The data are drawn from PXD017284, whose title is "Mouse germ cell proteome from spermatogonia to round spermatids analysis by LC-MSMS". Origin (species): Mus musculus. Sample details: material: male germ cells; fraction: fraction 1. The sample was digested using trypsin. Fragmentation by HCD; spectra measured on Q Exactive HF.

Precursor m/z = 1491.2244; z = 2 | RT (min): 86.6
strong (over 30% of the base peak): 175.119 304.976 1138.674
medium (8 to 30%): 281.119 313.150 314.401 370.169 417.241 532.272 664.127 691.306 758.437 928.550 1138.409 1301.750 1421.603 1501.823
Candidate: (+42.01)-AGAAGPGSGPGAAGGDGDDSLYPIAVLIDELR
Probability correct: 0.90
Modifications: acetylation on the N-terminus
Molecular formula: C128H201N35O47
Matched intensity: 70%
Bond coverage: 9 of 31
Source protein: Serine/threonine-protein phosphatase 2A 65 kDa regulatory subunit A beta isoform (Ppp2r1b, Q7TNP2)
Species: Mus musculus
Assignments: y1 at 175.119, b4 at 313.150, b5 at 370.169, y3 at 417.241, y4 at 532.272, y6 at 758.437, y8 at 928.550, y10 at 1138.674, y11 at 1301.750